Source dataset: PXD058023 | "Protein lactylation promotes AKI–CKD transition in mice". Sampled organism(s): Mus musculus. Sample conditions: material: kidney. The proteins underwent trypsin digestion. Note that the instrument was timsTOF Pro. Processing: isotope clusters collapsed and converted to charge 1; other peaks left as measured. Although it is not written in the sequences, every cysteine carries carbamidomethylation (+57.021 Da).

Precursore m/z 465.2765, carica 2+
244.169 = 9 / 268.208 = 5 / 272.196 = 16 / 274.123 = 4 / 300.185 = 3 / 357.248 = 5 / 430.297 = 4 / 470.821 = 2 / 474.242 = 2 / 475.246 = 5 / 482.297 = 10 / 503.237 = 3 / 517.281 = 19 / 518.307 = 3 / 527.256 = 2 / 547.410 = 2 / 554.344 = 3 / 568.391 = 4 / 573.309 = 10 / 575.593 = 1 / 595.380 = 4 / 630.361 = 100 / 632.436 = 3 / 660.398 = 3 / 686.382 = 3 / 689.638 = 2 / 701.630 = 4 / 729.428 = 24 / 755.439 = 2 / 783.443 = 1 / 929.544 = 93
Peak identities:
y2 +PK: 244.169
y3 +I: 357.248
y4 +C: 517.281
y5 +I: 630.361
y6 +V: 729.428
b4: 573.309
b5 +I: 686.382
b6 +P: 783.443
a2: 272.196
p: 929.544
int IC: 274.123
Peptide call: K[Lactyl]VICIPK (75%)
Observed mass: 928.538 Da